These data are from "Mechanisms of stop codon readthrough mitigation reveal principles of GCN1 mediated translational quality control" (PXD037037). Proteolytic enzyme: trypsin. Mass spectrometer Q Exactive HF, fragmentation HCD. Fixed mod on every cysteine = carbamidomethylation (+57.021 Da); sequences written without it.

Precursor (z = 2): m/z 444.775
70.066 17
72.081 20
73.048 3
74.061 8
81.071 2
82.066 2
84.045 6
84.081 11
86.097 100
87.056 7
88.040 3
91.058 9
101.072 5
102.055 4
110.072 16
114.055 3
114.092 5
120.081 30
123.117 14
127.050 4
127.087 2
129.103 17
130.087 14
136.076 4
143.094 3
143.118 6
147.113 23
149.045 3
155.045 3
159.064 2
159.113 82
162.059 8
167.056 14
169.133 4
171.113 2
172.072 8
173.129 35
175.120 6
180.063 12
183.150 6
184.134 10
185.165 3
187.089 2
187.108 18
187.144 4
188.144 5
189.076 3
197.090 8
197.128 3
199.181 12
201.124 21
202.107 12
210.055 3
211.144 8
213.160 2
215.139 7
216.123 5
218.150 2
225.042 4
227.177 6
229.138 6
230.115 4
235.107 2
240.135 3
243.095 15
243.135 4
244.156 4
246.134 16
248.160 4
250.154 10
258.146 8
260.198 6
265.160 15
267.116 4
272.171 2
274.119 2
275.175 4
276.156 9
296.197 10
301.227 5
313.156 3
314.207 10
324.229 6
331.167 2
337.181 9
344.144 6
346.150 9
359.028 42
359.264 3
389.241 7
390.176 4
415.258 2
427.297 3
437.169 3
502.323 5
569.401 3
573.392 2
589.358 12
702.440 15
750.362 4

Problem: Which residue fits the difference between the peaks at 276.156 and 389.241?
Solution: The observed gap, 113.085, agrees with the residue mass of leucine or isoleucine (L/I), 113.084.

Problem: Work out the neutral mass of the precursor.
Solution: Take the m/z, subtract 1.00728, multiply what remains by 2, and you get 887.535 Da.

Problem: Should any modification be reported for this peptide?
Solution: No modifications to list.

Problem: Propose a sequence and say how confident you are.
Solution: SVISLLEK (0.99)

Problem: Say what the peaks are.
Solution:
147.113	y1
276.156	y2
389.241	y3
502.323	y4
589.358	y5
702.440	y6
187.108	b2
129.103	y1-H2O
130.087	y1-NH3
258.146	y2-H2O
159.113	a2
296.197	internal-ISL-H2O
314.207	internal-ISL
72.081	Imm-V
84.045	Imm-E-H2O
84.081	Imm-K-NH3
86.097	Imm-L/I
102.055	Imm-E

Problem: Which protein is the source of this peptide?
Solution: Putative zinc finger protein 542 (ZNF542P, Q5EBM4, Homo sapiens), residues 18 to 25 (other genes whose proteins hold it: 2).

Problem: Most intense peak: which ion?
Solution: m/z 86.097 corresponds to Imm-L/I, i.e. the immonium ion of leucine or isoleucine.

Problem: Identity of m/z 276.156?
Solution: At m/z 276.156: y2, corresponding to the last 2 residues (EK), charge 1+.